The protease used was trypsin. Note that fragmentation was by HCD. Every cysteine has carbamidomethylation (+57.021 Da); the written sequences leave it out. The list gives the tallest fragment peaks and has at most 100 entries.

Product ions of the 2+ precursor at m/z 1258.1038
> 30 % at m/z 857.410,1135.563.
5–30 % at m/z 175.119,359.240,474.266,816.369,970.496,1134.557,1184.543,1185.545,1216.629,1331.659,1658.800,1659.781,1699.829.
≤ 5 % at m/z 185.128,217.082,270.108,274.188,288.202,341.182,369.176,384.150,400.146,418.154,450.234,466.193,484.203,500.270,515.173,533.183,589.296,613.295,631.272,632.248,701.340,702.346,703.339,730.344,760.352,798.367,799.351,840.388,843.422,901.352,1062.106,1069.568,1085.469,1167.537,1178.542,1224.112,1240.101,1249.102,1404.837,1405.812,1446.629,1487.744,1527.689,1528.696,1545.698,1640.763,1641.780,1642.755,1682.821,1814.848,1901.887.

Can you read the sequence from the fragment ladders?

Since the precursor at m/z 1258.1038 has charge 2+, its neutral mass is 2514.193 Da.

y series from the C-terminal end, starting value H2O + H+ (19.018):
y1 175.119: +156.101 = R
y2 288.202: +113.083 = L/I
y3 359.240: +71.038 = A
y4 474.266: +115.026 = D
y5 589.296: +115.030 = D
y6 703.339: +114.043 = N
y7 760.352: +57.013 = G
y8 857.410: +97.058 = P
y9 970.496: +113.086 = L/I
y10 1069.568: +99.072 = V
y11 1216.629: +147.061 = F
y12 1331.659: +115.030 = D
y(n) 1487.744: +156.085 = perhaps R, or G + V (order unknown)
y(n) 1699.829: +212.085 = perhaps D + P (order unknown)
y(n) 1814.848: +115.019 = D
y(n) 1901.887: +87.039 = S
Interval from the last y ion to the full peptide (MH+): 613.31 = a gap of unknown composition

Reading from the N-terminal end, the b series starts at a proton (1.007):
b2 185.128: +184.121 = perhaps A + L/I (order unknown)
b(n) 500.270: +315.142 = a gap of unknown composition
b(n) 701.340: +201.070 = perhaps N + S (order unknown)
b(n) 816.369: +115.029 = D
b(n) 1085.469: +269.100 = a gap of unknown composition
b(n) 1184.543: +99.074 = V
b(n) 1446.629: +262.086 = perhaps D + F, or M + M (order unknown)
b(n) 1545.698: +99.069 = V
b(n) 1658.800: +113.102 = L/I

Between the cleavages of b 500.270 and y 1901.887, by the precursor mass: 114.05 = N
Between the cleavages of b 1085.469 and y 1487.744, by the precursor mass: 57.01 = G

From these steps alone: [gap 184.121][gap 315.142]NSD[gap 212.085]GVDFVLPGNDDALR. Read L as L or I.

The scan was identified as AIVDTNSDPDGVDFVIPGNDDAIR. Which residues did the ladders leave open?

The gap of 184.121 is AI, calculated 184.121.
The gap of 315.142 is VDT, calculated 315.143.
The gap of 212.085 is PD, calculated 212.080.
Peptide mass: 2514.187 Da (calculated).

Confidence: 0.99
Peak identities: 175.119 y1 | 185.128 b2 | 217.082 internal DT | 270.108 internal PDG | 288.202 y2 | 359.240 y3 | 369.176 internal PDGV | 384.150 internal PGND | 418.154 internal DTNS | 474.266 y4 | 484.203 internal PDGVD | 500.270 b5 | 589.296 y5 | 631.272 internal PDGVDF | 701.340 b7 | 703.339 y6 | 760.352 y7 | 798.367 b8-H2O | 799.351 b8-NH3 | 816.369 b8 | 840.388 y8-NH3 | 857.410 y8 | 970.496 y9 | 1069.568 y10 | 1085.469 b11 | 1184.543 b12 | 1216.629 y11 | 1249.102 precursor-H2O++ | 1331.659 y12 | 1446.629 b14 | 1487.744 y14 | 1527.689 b15-H2O | 1528.696 b15-NH3 | 1545.698 b15 | 1640.763 b16-H2O | 1641.780 b16-NH3 | 1658.800 b16 | 1699.829 y16 | 1814.848 y17 | 1901.887 y18